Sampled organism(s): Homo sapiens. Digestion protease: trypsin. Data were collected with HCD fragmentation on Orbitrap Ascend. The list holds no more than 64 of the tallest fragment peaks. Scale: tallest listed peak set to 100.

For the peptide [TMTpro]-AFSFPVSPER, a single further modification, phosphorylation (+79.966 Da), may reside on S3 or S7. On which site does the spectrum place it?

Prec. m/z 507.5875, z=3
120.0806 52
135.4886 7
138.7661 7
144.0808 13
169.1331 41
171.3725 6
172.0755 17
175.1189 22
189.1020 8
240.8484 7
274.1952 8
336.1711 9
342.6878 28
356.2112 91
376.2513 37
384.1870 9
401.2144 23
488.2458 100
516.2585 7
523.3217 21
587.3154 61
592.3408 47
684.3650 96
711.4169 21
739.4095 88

The peptide is [TMTpro]-AFS[Phospho]FPVSPER, with the modification on S3. It is S3, and not S7, that fits y_4 at 488.2458, y_5 at 587.3154 and y_6 at 684.3650.

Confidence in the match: almost certain, 99%
Fragment ions: 488.2458: y_4, 684.3650: y_6, 739.4095: b_4-H3PO4, 587.3154: y_5, 120.0806: immonium F, 592.3408: b_3-H3PO4, 376.2513: b_1, 342.6878: y_6++, 401.2144: y_3, 175.1189: y_1, 523.3217: b_2, 384.1870: y_3-NH3